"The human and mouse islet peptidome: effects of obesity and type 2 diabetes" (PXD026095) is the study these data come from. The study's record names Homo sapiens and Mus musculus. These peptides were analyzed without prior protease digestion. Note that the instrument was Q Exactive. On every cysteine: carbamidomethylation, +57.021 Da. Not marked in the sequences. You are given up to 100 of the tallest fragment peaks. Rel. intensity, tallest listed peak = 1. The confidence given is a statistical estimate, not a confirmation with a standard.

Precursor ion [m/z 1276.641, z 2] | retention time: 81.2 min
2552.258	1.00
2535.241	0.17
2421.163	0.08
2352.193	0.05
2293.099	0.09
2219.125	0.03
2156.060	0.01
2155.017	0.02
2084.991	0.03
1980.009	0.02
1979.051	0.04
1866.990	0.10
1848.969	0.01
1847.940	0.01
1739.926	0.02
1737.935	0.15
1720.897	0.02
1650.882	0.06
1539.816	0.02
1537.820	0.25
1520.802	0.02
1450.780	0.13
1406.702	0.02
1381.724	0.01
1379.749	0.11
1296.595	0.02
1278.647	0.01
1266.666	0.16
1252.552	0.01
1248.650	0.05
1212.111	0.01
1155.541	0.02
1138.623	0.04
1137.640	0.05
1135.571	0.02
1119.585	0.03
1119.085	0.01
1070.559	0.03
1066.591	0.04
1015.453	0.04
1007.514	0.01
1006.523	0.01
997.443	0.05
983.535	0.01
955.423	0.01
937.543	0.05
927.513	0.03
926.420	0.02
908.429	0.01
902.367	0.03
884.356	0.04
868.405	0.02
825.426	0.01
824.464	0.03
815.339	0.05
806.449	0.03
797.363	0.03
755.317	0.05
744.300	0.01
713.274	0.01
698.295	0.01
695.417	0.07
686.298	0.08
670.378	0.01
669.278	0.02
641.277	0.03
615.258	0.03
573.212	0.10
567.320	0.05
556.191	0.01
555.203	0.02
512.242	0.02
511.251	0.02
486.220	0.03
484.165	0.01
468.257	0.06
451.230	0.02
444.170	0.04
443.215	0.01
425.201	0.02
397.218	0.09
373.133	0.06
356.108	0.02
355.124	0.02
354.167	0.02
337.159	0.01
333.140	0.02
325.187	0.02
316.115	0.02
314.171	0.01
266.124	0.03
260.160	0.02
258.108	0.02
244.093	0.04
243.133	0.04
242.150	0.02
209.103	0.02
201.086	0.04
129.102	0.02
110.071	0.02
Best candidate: AEDQELESLSAIEAELEKVAHQL
Confidence: almost certain, 99%
Modified residues: none | Monoisotopic mass: 2551.2653 Da | Bond coverage: 21 of 22 | Species: Mus musculus | Measured neutral mass: 2551.267 Da | Order taken from the database: A1-E2
Marked peaks: 110.071 immonium H; 201.086 b2; 209.103 int. AH; 242.150 y2-H2O; 243.133 y2-NH3; 244.093 int. DQ; 258.108 int. QE; 260.160 y2; 266.124 int. HQ; 314.171 int. AIE; 316.115 b3; 337.159 int. AHQ; 355.124 int. EDQ-H2O; 373.133 int. EDQ; 397.218 y3; 443.215 int. IEAE; 444.170 b4; 451.230 y4-NH3; 468.257 y4; 486.220 int. DQEL; 555.203 b5-H2O; 556.191 b5-NH3; 567.320 y5; 573.212 b5; 669.278 b6-NH3; 686.298 b6; 695.417 y6; 806.449 y7-H2O; 815.339 b7; 824.464 y7; 884.356 b8-H2O; 902.367 b8; 937.543 y8; 997.443 b9-H2O; 1015.453 b9; 1066.591 y9; 1119.085 y20^2; 1119.585 y20^2 13C; 1137.640 y10; 1248.650 y11-H2O; 1266.666 y11; 1379.749 y12; 1450.780 y13; 1520.802 y14-NH3; 1537.820 y14; 1650.882 y15; 1720.897 y16-NH3; 1737.935 y16; 1848.969 y17-H2O; 1866.990 y17; 2084.991 b19; 2156.060 b20; 2219.125 y20-H2O; 2293.099 b21; 2352.193 y21; 2421.163 b22; 2552.258 parent